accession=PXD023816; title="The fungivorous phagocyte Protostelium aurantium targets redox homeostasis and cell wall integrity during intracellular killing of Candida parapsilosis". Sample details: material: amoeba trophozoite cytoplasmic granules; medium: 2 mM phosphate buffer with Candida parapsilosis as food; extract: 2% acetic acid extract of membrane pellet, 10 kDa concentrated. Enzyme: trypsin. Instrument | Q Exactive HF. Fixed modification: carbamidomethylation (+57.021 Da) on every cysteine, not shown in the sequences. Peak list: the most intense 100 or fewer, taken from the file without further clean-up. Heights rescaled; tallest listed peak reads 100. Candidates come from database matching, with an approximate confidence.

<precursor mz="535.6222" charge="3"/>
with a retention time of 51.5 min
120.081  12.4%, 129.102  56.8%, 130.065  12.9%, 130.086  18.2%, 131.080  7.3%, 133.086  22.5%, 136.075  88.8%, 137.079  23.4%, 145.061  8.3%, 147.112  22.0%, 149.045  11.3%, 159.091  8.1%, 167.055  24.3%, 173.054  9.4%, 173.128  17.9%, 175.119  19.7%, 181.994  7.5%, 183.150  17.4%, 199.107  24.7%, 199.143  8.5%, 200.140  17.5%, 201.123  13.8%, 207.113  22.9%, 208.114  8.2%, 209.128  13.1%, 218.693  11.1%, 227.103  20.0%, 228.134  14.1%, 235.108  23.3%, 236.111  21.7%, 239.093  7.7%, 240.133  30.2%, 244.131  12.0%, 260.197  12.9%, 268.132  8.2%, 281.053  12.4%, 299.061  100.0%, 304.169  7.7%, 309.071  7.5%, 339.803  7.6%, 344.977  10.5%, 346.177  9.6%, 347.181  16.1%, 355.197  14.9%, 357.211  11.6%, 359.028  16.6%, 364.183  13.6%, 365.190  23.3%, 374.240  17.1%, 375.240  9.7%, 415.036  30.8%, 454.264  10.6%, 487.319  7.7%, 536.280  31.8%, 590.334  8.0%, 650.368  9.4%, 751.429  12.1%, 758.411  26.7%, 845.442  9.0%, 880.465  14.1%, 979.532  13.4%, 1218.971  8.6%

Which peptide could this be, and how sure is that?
{"DGVPEKVETYINIK": "99%"}

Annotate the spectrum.
129.102 y1-H2O
130.086 y1-NH3
136.075 immonium Y
137.079 immonium Y+i
145.061 a2
147.112 y1
173.054 b2
244.131 a3
260.197 y2
355.197 internal PEK
357.211 y3-NH3
374.240 y3
375.240 y3+i
454.264 internal VPEK
487.319 y4
751.429 y6
880.465 y7
979.532 y8

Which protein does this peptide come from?
Calponin-homology (CH) domain-containing protein (PROFUN_04164, A0A2P6NVT1, Planoprotostelium fungivorum), residues 775 to 788.

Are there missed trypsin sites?
Missed sites: 1, after K6.

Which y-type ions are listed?
y1, y2, y3, y4, y6, y7 and y8.